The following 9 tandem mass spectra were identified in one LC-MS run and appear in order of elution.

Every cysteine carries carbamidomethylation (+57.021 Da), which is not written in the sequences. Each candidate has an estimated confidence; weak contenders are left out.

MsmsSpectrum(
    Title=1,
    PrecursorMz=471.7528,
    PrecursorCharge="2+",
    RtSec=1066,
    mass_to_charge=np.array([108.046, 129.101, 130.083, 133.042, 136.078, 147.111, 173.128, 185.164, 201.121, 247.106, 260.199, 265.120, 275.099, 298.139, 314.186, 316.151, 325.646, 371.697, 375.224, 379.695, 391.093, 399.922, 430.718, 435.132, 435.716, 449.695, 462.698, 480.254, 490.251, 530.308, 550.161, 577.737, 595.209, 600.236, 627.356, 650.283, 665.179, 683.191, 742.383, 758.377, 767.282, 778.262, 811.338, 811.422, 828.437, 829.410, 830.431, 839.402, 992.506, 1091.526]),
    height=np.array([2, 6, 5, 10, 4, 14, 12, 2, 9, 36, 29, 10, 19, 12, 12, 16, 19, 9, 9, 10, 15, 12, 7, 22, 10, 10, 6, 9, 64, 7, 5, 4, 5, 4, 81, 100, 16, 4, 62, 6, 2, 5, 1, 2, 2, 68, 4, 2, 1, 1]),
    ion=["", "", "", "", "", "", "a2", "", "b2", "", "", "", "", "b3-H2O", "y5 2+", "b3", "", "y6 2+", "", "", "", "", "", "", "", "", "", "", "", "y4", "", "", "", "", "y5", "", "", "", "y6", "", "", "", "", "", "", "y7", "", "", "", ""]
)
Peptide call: ISDPVQQR, 95%

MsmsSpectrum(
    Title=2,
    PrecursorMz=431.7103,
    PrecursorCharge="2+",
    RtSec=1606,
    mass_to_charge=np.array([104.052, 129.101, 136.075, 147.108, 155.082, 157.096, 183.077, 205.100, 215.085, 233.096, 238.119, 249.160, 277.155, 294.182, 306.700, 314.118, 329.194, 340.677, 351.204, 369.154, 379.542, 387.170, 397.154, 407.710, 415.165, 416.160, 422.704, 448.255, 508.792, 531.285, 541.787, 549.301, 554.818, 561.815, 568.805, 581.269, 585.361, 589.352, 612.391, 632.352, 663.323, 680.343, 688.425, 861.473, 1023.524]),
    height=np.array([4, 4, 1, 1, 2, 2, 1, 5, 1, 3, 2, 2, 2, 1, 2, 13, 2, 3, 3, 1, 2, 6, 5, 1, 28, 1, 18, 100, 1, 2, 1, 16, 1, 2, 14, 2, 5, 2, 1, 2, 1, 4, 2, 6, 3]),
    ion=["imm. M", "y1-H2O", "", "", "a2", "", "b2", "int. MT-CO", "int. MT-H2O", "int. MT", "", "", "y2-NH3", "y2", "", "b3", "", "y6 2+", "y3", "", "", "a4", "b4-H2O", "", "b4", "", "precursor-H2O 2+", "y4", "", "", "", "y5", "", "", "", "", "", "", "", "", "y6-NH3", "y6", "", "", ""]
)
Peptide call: (-17.03)-QAMTPGFK, 99%

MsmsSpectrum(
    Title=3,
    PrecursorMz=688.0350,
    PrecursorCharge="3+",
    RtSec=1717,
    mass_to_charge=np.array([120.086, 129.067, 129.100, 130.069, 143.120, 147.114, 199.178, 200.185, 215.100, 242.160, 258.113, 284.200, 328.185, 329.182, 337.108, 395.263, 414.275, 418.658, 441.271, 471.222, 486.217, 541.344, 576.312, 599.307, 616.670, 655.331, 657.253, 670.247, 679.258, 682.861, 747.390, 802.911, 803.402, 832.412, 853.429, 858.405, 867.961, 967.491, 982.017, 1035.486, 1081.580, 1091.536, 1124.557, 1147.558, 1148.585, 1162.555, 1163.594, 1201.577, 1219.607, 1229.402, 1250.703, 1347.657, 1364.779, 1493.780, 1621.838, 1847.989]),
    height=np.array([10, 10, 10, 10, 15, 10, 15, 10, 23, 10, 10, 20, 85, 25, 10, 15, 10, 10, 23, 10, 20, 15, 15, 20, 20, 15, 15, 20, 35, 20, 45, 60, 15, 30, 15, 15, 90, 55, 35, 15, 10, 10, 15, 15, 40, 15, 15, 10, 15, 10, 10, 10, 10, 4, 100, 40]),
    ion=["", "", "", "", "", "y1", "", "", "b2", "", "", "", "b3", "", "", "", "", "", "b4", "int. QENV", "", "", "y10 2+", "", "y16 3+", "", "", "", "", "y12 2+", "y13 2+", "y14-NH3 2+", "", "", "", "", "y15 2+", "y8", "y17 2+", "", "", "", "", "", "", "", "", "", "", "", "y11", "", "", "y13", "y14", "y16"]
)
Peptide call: VDLIQENVAINQHEAIQK, 99%

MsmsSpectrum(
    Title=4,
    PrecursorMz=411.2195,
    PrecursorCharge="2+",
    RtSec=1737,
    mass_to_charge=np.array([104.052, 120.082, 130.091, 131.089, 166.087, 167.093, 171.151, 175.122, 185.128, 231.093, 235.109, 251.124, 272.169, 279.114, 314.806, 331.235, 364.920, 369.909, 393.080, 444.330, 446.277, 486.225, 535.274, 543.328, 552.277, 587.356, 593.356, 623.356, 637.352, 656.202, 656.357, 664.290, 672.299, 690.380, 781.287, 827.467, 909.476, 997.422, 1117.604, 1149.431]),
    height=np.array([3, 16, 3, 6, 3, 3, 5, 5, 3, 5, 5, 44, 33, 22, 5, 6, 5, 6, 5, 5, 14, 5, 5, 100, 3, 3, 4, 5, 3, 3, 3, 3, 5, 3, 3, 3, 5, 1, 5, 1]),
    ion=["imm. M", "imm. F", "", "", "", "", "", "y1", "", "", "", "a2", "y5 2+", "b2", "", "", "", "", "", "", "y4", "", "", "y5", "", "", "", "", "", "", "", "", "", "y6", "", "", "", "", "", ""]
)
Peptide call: MFPTLGR, 90%

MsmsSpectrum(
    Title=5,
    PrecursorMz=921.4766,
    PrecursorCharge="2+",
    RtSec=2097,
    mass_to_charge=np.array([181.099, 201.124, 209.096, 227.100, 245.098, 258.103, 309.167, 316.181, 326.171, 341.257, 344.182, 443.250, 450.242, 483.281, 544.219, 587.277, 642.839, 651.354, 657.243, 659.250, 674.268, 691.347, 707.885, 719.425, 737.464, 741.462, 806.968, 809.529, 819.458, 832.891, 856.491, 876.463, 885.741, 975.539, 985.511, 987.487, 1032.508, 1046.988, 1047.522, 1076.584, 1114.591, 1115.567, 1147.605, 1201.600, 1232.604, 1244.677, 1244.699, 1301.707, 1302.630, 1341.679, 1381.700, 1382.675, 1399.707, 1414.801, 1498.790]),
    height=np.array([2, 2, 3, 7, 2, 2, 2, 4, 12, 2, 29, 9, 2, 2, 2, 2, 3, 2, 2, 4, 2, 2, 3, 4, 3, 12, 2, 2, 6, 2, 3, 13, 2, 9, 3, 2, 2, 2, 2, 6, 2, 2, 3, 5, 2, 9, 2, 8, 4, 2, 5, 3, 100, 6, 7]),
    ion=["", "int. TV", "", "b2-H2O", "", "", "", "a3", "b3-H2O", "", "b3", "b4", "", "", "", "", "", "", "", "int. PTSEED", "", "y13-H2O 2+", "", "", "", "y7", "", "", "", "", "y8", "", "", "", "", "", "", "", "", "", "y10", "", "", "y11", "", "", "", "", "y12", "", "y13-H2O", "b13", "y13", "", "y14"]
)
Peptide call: (+42.01)-TTVVPTSEEDPALSVVR, 99%

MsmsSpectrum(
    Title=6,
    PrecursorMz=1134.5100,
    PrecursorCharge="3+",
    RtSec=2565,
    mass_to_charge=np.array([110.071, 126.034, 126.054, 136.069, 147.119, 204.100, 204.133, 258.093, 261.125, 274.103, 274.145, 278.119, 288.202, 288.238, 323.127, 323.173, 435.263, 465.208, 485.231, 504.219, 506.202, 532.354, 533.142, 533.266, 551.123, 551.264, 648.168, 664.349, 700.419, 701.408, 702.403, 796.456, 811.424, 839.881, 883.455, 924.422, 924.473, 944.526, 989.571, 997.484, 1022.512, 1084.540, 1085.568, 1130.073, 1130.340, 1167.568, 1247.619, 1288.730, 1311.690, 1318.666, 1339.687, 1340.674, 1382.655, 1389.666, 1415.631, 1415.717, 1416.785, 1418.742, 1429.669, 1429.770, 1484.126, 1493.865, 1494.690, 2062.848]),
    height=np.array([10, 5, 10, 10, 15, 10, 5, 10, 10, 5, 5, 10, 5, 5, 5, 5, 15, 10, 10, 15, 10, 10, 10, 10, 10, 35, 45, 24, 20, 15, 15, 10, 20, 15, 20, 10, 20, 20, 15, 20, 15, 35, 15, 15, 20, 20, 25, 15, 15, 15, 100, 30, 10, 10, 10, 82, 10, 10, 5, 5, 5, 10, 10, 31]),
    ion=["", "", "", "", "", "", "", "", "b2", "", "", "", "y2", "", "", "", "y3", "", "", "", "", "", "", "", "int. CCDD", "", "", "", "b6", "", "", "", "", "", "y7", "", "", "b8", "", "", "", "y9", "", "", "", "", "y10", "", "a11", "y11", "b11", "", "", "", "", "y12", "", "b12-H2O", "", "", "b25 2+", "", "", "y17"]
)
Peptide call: YPLAVRPFYTMPCCDDPAYSNSFDVFIR, 90%

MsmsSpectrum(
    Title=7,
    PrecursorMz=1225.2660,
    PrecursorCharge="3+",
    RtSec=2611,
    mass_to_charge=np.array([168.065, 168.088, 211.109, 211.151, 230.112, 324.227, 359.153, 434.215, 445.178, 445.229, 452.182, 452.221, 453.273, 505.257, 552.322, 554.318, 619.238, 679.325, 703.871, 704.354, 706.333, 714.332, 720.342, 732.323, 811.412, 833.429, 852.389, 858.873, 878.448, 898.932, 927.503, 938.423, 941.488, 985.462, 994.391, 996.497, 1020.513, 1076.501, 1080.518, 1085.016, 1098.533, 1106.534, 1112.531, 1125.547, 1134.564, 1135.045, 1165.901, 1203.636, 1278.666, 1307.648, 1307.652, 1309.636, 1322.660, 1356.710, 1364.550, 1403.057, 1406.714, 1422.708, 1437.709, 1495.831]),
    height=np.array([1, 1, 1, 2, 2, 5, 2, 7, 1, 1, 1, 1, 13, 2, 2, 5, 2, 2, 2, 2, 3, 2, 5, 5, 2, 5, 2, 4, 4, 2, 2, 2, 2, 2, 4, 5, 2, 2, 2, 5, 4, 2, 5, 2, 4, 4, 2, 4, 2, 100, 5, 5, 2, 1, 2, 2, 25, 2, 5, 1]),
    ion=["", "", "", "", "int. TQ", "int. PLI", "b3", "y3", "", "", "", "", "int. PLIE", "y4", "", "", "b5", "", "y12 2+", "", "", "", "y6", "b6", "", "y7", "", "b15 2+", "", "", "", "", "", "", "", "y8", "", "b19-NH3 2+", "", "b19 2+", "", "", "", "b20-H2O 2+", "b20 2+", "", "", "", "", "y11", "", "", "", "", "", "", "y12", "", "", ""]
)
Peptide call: ETQEMIDFAAEHNVTPLIEVVPVDYLNTAMQR, 90%

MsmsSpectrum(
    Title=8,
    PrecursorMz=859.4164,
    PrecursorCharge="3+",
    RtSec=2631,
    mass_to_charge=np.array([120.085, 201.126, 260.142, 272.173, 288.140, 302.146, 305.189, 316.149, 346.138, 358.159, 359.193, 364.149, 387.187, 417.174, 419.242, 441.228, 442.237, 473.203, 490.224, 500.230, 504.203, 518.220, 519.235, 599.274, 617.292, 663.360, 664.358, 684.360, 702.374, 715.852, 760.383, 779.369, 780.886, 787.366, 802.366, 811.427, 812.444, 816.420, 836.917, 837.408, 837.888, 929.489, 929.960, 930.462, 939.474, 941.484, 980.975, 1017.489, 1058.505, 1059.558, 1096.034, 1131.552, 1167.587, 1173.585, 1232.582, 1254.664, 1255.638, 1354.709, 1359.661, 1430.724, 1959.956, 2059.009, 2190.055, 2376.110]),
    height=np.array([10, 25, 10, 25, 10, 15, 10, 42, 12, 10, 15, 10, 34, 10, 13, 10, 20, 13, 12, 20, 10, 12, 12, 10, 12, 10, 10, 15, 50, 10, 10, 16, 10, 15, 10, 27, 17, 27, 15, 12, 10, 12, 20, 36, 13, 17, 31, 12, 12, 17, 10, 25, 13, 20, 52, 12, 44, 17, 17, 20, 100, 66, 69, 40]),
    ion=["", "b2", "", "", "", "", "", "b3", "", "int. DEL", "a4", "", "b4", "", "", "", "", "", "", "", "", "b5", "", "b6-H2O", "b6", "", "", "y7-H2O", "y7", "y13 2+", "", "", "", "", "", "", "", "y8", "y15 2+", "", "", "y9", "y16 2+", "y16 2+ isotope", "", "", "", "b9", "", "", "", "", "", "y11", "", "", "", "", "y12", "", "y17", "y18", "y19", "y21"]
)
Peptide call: LSDAMVTWIEAWDELNPGKDSAK, 99%
Probably mixed in: FSEVSNLEFLMFPR (2+, m/z 858.43): 272.173 (y2), 364.149 (b3), 419.242 (y3), 663.360 (y5), 939.474 (y7)

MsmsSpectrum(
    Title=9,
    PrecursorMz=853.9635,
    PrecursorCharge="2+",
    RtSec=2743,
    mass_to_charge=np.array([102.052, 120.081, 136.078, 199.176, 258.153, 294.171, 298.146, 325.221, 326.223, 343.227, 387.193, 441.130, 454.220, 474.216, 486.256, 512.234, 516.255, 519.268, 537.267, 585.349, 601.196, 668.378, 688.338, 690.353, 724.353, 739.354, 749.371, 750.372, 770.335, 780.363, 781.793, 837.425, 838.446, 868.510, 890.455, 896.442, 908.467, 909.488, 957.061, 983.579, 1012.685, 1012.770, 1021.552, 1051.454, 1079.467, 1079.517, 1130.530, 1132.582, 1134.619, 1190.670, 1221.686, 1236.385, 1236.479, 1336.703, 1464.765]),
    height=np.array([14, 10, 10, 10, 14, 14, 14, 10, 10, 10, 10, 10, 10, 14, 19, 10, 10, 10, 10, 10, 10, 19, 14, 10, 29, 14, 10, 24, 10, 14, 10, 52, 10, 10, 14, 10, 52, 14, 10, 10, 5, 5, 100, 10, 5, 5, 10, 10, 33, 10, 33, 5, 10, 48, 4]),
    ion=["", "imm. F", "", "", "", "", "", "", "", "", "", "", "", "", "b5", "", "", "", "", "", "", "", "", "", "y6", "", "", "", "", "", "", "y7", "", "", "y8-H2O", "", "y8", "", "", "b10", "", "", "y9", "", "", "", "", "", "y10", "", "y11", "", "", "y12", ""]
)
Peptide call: VGTLDSLLALSDDLFK, 90%

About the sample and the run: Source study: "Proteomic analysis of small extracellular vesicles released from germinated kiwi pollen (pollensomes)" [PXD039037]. The sample was prepared from Actinidia chinensis. EVs pelleted by ultracentrifugation (100000 g) from germination medium, lysed in RIPA, S-trap trypsin digestion, RP-HPLC (C18 microflow) on TripleTOF 6600+, data-dependent acquisition (Top 30). Experimental condition: material: extracellular vesicles from pollen; treatment: germinated pollen; medium: germination medium (10% sucrose, boric acid, calcium nitrate). Digestion was done with trypsin. The mass spectrometer was TripleTOF 6600.